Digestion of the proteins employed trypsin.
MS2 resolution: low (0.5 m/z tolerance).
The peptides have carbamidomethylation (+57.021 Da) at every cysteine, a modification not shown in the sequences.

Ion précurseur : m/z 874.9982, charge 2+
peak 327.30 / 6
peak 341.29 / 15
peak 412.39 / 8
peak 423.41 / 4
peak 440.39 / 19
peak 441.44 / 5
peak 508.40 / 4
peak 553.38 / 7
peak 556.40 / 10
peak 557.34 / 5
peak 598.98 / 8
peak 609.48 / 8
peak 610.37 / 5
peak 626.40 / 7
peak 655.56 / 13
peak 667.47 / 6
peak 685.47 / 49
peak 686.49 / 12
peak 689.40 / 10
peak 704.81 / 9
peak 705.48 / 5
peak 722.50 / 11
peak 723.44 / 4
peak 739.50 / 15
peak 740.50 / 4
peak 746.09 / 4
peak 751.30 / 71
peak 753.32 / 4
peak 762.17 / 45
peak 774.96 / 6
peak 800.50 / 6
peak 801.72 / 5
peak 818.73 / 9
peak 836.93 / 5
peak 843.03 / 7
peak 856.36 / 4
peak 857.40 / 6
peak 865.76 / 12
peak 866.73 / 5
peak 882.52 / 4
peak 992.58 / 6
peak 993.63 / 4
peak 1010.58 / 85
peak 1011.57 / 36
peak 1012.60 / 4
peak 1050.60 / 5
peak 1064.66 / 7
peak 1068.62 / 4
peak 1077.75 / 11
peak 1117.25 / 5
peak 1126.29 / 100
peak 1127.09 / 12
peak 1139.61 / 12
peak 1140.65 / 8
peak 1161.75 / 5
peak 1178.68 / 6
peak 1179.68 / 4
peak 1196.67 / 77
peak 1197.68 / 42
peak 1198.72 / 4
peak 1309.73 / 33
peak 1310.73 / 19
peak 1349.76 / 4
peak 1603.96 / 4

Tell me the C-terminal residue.
Lysine, i.e. K.

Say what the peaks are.
- y5, 556.40
- y6 +E, 685.47
- y7 +D, 800.50
- y9 +PI, 1010.58
- y10 +E, 1139.61
- y11 +G, 1196.67
- y11++, 598.98
- y12 +I, 1309.73
- y12++, 655.56
- y13++ +V, 704.81
- y14++ +N, 762.17
- y15++ +I, 818.73
- b3 +IIN, 341.29
- b4 +V, 440.39
- b5 +I, 553.38
- b7 +GE, 739.50
- b10 +PID, 1064.66
- b12 +ER, 1349.76
- y6-H2O, 667.47
- y9-H2O, 992.58
- y11-H2O, 1178.68
- b4-NH3, 423.41
- b7-NH3, 722.50
- a4, 412.39
- precursor-H2O++, 865.76
- b4 13C, 441.44
- y5 13C, 557.34
- y6 13C, 686.49
- b7-NH3 13C, 723.44
- b7 13C, 740.50
- y9 13C, 1011.57
- y10 13C, 1140.65
- y11 13C, 1197.68
- y12 13C, 1310.73

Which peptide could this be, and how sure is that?
IINVIGEPIDERGPVK - confident, 99%

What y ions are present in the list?
y5, y6, y7, y9, y10, y11, y12, y13, y14 and y15.

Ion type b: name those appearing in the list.
b3, b4, b5, b7, b10 and b12.

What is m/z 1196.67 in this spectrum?
That's y11 at m/z 1196.67, in other words the last 11 residues (GEPIDERGPVK), charge 1+.

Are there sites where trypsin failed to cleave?
The chain stayed uncut after R12, which makes 1.